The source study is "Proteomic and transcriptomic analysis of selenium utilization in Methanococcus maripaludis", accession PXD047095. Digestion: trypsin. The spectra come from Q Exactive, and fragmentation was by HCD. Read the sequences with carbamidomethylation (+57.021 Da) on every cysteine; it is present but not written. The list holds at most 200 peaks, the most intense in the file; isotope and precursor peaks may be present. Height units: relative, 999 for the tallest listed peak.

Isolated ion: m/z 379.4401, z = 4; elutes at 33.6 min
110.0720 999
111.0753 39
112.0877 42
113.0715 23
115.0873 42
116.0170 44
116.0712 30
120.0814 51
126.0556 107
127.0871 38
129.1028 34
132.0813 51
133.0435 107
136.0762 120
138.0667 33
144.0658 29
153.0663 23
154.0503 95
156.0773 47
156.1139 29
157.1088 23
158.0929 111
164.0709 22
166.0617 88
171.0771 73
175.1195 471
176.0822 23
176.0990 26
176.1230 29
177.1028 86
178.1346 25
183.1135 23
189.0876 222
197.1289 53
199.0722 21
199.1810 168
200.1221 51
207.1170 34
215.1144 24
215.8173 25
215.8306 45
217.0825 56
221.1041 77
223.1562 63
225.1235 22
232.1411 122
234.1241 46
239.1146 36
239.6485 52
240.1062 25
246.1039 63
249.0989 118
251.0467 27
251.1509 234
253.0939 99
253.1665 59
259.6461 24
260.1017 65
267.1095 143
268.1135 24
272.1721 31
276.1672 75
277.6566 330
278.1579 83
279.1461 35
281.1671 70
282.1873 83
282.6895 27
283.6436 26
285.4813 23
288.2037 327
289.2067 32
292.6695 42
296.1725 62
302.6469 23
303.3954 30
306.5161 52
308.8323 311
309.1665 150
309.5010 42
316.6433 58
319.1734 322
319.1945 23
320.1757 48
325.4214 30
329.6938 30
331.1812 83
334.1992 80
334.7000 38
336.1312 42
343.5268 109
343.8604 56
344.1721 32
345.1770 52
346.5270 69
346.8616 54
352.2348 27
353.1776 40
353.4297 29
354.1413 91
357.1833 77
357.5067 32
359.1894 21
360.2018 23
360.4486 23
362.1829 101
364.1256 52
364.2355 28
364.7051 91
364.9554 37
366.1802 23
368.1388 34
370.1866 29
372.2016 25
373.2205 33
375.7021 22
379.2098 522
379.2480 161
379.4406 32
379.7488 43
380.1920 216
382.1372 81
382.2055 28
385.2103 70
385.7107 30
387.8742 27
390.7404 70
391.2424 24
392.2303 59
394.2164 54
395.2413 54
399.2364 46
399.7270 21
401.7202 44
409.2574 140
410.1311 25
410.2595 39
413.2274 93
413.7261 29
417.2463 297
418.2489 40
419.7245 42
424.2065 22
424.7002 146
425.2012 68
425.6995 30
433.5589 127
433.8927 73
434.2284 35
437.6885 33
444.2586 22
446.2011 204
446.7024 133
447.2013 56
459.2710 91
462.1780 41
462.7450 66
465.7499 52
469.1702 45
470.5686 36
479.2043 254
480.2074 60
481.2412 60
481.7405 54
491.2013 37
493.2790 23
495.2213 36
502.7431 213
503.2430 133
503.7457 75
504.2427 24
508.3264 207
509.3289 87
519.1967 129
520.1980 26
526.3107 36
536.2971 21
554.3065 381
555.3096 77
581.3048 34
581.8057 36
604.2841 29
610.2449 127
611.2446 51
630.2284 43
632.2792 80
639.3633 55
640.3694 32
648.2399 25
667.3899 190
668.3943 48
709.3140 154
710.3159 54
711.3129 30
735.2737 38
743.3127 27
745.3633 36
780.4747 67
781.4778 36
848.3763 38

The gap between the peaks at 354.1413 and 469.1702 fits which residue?
The peaks are 115.0289 apart, matching aspartate (D) with residue mass 115.0269.

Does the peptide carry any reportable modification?
No.

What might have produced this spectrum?
SEHDEHLIHEIR, probability 99%

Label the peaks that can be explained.
y1 = 175.1195; y2 = 288.2037; y3 = 417.2463; y4 = 554.3065; y4^2+ = 277.6566; y5 = 667.3899; y5^2+ = 334.1992; y6 = 780.4747; y6^2+ = 390.7404; y7^2+ = 459.2710; y7^3+ = 306.5161; y9^2+ = 581.3048; y9^3+ = 387.8742; y10^3+ = 433.5589; y10^4+ = 325.4214; b2 = 217.0825; b3 = 354.1413; b4 = 469.1702; b6 = 735.2737; b6^2+ = 368.1388; y1-H2O = 157.1088; y1-NH3 = 158.0929; y3-H2O = 399.2364; y3-H2O^2+ = 200.1221; y4-H2O = 536.2971; b2-H2O = 199.0722; b3-H2O = 336.1312; a2 = 189.0876; p^4+ = 379.4406; int. EHL-H2O = 362.1829; int. EHD-H2O = 364.1256; int. HLI = 364.2355; int. EHL = 380.1920; int. EHD = 382.1372; int. EHLI = 493.2790; int. DEHL = 495.2213; int. HDEH = 519.1967; imm H = 110.0720; imm R-NH3 = 112.0877; imm H isotope = 111.0753; y1 isotope = 176.1230; y4^2+ isotope = 278.1579; y2 isotope = 289.2067; y5^2+ isotope = 334.7000; y6^2+ isotope = 391.2424; y3 isotope = 418.2489; y10^3+ isotope = 433.8927; y10^3+ 2nd isotope = 434.2284; int. HDEH isotope = 520.1980; y4 isotope = 555.3096; y9^2+ isotope = 581.8057; y5 isotope = 668.3943; y6 isotope = 781.4778